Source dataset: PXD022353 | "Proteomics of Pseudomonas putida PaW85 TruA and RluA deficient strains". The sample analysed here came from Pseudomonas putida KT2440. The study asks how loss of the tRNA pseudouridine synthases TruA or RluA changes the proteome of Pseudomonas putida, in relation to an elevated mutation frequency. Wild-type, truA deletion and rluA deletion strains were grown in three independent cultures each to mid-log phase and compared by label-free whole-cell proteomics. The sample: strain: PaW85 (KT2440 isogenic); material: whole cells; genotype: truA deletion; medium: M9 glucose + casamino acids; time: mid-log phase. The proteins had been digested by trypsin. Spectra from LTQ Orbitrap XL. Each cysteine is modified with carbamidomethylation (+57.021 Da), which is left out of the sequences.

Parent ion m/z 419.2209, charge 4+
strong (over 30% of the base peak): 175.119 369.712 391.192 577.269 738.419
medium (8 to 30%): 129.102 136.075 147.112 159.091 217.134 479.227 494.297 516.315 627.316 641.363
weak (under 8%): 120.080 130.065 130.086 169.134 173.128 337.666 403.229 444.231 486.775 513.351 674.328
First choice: GKREESISLPWSER [90%]
Modifications: none; Elemental formula: C72H116N22O24; Calculated mass: 1672.8533 Da; Explained intensity: 30%; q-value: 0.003; Source protein: Lipoprotein (PP_1204, Q88NK3); Protein positions: 164-177; Species: Pseudomonas putida; Measured neutral mass: 1672.854 Da
Annotation:
175.12: y(1)
391.19: y(3)
577.27: y(4)
674.33: y(5)
337.67: y(5)++
444.23: b(8)++
159.09: imm W